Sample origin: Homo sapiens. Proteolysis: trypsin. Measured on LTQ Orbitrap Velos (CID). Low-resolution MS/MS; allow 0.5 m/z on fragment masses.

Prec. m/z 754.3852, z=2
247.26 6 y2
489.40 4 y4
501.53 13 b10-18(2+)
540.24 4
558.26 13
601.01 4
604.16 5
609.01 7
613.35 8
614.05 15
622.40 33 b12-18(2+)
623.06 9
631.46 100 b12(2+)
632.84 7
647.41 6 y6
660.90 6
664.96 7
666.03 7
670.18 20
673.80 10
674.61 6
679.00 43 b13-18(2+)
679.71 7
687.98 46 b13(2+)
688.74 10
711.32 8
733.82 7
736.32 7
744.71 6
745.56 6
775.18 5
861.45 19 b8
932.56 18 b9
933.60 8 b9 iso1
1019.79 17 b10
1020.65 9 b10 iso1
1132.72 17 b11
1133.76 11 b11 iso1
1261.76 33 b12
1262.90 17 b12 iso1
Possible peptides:
1) RTLSSSTQASLEID - 0.50
2) RTLSSSTQASIEID - 0.50
Precursor neutral mass: 1506.756 Da